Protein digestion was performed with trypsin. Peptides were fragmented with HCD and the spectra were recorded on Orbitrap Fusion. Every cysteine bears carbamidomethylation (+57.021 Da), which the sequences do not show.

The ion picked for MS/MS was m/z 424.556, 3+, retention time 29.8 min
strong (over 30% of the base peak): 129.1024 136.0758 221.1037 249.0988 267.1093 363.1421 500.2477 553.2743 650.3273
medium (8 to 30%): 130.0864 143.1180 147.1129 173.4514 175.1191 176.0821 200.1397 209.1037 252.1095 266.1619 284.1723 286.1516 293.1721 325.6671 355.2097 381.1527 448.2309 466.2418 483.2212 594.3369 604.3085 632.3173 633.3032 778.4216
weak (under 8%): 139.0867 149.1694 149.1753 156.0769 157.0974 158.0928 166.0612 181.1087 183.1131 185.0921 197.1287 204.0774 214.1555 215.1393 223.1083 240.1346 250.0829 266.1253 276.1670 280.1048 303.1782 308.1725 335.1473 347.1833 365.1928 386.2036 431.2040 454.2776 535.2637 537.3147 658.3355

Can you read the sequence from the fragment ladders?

In neutral form, the 3+ precursor at m/z 424.556 has a mass of 1270.646 Da.

Start at 19.018 (water plus a proton) and follow the y series from the C-terminus:
y1 175.1191: +156.1013 = R
y2 303.1782: +128.0591 = Q
y3 466.2418: +163.0636 = Y
y4 553.2743: +87.0325 = S
y5 650.3273: +97.0530 = P
y6 778.4216: +128.0943 = K
From: last y ion; to: whole peptide (MH+); difference: 493.23 = an open gap

b ladder, read from the N-terminal end, beginning with a proton (1.007):
b2 267.1093: +266.1020 = maybe E + H; order not shown
b3 381.1527: +114.0434 = N

Across the two ladders, b 381.1527 to the complement of y 778.4216: 113.09 = L/I

Partial sequence: [gap 266.1020]NLKPSYQR. Any L could be I.

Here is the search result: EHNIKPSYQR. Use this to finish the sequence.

- EH: calculated 266.102, observed 266.1020
Whole peptide: calculated 1270.642 Da, measured 1270.646.

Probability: 0.99
Peak identities:
136.08 → imm Y
157.10 → int. PS-CO
158.09 → y_1-NH3
175.12 → y_1
185.09 → int. PS
249.10 → b_2-H2O
252.11 → int. HN
267.11 → b_2
286.15 → y_2-NH3
303.18 → y_2
325.67 → y_5 2+
363.14 → b_3-H2O
365.19 → int. HNI
381.15 → b_3
448.23 → y_3-H2O
466.24 → y_3
535.26 → y_4-H2O
553.27 → y_4
632.32 → y_5-H2O
633.30 → y_5-NH3
650.33 → y_5
778.42 → y_6